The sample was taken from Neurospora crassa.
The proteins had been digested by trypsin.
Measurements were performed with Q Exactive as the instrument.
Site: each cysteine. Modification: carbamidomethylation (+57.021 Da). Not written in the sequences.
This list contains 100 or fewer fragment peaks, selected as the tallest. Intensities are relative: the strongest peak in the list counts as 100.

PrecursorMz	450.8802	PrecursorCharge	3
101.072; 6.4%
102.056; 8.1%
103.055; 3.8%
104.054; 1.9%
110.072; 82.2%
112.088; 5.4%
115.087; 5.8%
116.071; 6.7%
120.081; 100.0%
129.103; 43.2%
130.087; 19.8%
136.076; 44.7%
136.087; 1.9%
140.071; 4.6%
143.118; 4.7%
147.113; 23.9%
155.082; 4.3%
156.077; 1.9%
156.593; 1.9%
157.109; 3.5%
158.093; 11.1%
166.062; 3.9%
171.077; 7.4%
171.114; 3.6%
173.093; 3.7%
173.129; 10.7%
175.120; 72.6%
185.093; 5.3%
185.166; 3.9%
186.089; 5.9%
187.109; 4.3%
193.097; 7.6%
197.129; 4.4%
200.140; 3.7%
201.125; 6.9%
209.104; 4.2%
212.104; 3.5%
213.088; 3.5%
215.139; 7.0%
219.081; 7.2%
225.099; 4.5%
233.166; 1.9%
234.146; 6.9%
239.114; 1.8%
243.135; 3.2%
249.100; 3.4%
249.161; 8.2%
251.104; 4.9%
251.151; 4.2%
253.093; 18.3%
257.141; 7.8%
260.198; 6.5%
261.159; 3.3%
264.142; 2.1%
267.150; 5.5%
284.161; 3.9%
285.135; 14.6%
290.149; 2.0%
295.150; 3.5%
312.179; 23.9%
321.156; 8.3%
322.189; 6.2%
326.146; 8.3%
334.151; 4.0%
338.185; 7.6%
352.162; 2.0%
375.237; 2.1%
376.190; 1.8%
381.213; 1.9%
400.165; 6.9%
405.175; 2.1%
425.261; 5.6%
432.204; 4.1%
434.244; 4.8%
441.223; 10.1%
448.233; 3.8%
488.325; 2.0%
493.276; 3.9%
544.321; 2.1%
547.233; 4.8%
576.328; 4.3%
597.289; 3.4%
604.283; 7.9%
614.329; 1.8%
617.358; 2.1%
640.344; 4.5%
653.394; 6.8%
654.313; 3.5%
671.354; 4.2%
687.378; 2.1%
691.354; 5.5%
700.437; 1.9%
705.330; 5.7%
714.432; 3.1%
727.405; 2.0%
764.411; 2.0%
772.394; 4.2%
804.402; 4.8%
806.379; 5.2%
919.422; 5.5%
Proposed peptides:
1) FFHDVTYEHR - 0.99
Mass error: +2.6 ppm
Matched intensity: 56%
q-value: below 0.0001
From protein: Rho guanyl nucleotide exchange factor (rgf1, Q7SHY5)
Position in protein: 438-447
Neutral mass: 1349.619 Da
Marked peaks:
102.056,immonium E
110.072,immonium H
112.088,immonium R-NH3
120.081,immonium F
136.076,immonium Y
156.593,y2++
157.109,y1-H2O+
158.093,y1-NH3+
173.129,internal-VT-CO
175.120,y1+
201.125,internal-VT
225.099,internal-HD-CO
253.093,internal-HD
257.141,internal-FH-CO
267.150,a2+
285.135,internal-FH
295.150,b2+
312.179,y2+
352.162,internal-HDV
400.165,internal-FHD
432.204,b3+
441.223,y3+
547.233,b4+
604.283,y4+
705.330,y5+
804.402,y6+
919.422,y7+